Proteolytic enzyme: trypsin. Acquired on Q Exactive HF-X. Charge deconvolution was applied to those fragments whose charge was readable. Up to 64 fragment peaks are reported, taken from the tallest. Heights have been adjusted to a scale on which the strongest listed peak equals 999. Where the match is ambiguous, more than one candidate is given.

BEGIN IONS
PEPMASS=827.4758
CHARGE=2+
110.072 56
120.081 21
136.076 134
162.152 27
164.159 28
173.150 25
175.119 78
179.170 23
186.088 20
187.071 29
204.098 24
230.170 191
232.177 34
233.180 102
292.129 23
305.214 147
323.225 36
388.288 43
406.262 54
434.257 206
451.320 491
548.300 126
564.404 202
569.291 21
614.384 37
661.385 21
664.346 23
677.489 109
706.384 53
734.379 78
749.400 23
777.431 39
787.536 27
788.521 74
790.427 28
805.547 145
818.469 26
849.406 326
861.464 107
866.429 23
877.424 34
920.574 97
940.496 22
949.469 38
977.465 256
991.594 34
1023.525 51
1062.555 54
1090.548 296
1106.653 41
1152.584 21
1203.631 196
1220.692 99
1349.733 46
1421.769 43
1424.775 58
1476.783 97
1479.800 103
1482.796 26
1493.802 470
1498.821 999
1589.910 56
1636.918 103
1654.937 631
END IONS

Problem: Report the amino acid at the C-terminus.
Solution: Lysine (K).

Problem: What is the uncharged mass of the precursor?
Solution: 1652.937 Da, obtained as 2 × (m/z − 1.00728).

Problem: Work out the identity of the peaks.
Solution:
451.320 y1
564.404 y2
677.489 y3
805.547 y4
920.574 y5
1106.653 y6
1220.692 y7
434.257 b1
548.300 b2
734.379 b3
849.406 b4
977.465 b5
1090.548 b6
1203.631 b7
787.536 y4-18
788.521 y4-17
406.262 a1
706.384 a3
949.469 a5
1062.555 a6
818.469 parent-18^2
305.214 whole tag

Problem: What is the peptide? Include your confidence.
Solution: (+304.21)-ENWDQLIK(+304.21) [secure]

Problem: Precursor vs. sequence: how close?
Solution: The theoretical m/z is 827.4764, which gives an error of -0.8 ppm.

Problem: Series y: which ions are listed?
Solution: y1, y2, y3, y4, y5, y6 and y7.